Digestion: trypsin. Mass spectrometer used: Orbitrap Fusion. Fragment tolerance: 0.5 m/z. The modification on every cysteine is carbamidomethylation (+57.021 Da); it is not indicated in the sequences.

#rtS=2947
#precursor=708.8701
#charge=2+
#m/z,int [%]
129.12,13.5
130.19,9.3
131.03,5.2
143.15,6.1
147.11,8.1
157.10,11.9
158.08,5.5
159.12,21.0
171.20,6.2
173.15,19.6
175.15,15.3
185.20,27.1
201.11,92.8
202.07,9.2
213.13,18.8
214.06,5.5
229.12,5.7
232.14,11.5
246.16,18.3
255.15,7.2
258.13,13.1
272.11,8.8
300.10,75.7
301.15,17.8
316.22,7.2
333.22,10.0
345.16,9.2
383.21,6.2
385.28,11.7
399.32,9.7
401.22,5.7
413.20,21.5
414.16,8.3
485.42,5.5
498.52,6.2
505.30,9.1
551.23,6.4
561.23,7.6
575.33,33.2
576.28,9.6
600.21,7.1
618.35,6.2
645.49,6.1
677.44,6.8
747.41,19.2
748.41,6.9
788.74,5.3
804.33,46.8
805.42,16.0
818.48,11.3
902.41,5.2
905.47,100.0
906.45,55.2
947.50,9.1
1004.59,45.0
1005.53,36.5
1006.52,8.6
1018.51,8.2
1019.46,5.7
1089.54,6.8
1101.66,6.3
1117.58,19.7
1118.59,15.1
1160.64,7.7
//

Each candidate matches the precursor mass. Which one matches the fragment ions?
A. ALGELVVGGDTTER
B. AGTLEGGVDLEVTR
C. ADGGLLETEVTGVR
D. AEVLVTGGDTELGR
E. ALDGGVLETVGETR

Result: D, AEVLVTGGDTELGR. b and y ions matched in the spectrum: 2 for A, 2 for B, 3 for C, 12 for D and 6 for E.

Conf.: 99%
Matched peaks:
  175.15 y1
  232.14 y2
  345.16 y3
  575.33 y5
  747.41 y7
  804.33 y8
  905.47 y9
  1004.59 y10
  1117.58 y11
  201.11 b2
  300.10 b3
  413.20 b4
  157.10 y1-H2O
  173.15 a2
  272.11 a3
  385.28 a4
  414.16 b4 13C
  576.28 y5 13C
  748.41 y7 13C
  805.42 y8 13C
  906.45 y9 13C
  1005.53 y10 13C
  1118.59 y11 13C